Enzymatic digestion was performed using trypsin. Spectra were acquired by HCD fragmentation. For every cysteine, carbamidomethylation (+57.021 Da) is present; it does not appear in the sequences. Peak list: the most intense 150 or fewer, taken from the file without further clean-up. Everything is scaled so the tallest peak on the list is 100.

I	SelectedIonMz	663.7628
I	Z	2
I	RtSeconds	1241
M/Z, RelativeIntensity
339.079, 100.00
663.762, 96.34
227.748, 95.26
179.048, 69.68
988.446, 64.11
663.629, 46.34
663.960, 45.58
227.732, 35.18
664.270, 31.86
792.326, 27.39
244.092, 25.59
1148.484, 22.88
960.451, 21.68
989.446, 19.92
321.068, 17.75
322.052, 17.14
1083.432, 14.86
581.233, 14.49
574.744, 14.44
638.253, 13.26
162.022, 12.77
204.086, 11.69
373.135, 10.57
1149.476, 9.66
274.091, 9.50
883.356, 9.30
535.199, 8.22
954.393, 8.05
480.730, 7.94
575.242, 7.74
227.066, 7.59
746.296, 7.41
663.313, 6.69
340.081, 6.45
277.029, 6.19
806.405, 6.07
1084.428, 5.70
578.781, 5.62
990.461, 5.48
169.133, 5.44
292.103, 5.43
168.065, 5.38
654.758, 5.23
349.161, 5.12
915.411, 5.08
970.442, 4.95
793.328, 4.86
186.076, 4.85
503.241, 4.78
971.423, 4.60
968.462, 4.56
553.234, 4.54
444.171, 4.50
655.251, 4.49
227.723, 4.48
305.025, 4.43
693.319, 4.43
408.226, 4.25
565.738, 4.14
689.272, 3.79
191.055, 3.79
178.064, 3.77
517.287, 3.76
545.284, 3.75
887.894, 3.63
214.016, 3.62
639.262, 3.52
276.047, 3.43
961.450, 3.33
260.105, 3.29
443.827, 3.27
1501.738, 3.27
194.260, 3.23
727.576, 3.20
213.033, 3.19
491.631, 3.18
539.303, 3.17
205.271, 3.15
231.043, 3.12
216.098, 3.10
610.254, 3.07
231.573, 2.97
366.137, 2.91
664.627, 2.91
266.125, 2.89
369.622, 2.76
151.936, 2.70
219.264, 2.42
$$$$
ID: DQEAHGPGPVCC - 0.99
Mods: only the fixed ones
Explained intensity: 61%
Cleavages seen: 8 of 11
Assignments: y1 (179.05) | a2 (216.10) | b2-17 (227.07) | b2 (244.09) | internal VC (260.11) | internal AHG (266.13) | y2-18 (321.07) | y2 (339.08) | y2 M+1 (340.08) | internal HGPG (349.16) | b3 (373.14) | b4 (444.17) | y4 (535.20) | a5 (553.23) | b11-18^2+ (565.74) | b11^2+ (574.74) | b11^2+ M+1 (575.24) | b5 (581.23) | a6 (610.25) | b6 (638.25) | b6 M+1 (639.26) | precursor-18^2+ (654.76) | precursor-17^2+ (655.25) | precursor^2+ (663.76) | precursor^2+ M+1 (664.27) | y6 (689.27) | y7 (746.30) | b8 (792.33) | b8 M+1 (793.33) | y8 (883.36) | y9 (954.39) | a10 (960.45) | a10 M+1 (961.45) | b10-18 (970.44) | b10-17 (971.42) | b10 (988.45) | b10 M+1 (989.45) | y10 (1083.43) | y10 M+1 (1084.43) | b11 (1148.48)